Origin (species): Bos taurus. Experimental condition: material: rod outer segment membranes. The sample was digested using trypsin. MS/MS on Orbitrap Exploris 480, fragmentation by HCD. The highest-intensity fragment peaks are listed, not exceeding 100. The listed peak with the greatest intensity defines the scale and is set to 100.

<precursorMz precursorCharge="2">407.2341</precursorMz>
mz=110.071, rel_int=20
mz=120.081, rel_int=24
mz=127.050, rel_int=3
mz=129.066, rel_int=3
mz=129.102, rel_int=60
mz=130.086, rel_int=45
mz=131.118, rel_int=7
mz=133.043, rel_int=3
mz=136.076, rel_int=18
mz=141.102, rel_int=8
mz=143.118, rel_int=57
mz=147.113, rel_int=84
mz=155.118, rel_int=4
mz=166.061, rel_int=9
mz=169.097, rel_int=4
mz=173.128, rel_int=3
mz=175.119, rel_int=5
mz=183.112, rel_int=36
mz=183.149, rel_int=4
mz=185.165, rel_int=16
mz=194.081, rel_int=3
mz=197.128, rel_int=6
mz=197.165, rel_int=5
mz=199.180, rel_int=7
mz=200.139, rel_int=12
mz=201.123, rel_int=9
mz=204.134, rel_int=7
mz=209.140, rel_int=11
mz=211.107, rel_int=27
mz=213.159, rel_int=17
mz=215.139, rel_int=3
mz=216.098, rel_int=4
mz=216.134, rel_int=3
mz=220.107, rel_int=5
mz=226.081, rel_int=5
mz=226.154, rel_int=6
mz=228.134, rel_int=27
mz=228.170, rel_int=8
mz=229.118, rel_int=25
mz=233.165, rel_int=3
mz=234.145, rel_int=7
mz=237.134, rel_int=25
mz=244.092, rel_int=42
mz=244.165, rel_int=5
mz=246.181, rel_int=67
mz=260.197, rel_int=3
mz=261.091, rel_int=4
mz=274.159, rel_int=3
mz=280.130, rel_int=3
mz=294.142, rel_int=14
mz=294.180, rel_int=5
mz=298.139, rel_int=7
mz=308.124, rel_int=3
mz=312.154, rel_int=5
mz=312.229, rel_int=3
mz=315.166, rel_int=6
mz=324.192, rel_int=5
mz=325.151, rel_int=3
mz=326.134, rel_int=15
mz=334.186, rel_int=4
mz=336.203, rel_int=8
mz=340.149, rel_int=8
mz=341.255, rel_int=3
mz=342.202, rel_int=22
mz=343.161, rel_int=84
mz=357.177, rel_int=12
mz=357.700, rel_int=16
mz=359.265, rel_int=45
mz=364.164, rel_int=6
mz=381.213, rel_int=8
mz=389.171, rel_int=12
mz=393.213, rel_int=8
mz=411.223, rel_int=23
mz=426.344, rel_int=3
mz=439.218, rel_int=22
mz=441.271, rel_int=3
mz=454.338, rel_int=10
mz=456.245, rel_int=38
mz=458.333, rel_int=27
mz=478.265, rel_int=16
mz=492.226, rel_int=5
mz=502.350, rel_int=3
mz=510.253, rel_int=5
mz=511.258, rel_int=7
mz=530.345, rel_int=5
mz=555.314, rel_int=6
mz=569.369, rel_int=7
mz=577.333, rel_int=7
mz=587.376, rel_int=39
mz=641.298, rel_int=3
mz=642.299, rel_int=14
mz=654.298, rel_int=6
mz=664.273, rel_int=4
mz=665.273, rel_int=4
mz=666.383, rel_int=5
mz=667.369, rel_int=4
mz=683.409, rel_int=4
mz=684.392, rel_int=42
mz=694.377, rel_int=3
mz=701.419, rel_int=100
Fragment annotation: 110.071 [immonium H]; 120.081 [immonium F]; 129.102 [y1-18]; 130.086 [y1-17]; 147.113 [y1]; 209.140 [a2]; 216.134 [y2-18]; 234.145 [y2]; 237.134 [b2]; 336.203 [b3]; 357.700 [y6(2+)]; 381.213 [y3]; 478.265 [y4]; 577.333 [y5]
Best hit: VHVPFSK [99%]
Precursor mass error: -1.0 ppm
Matched intensity: 23%
Bond coverage: 6 of 6
Protein match: Anion exchange protein (SLC4A7, A0A3Q1MXN1)
Species: Bos taurus
Precursor neutral mass: 812.454 Da
Order not fixed by the main ion series: none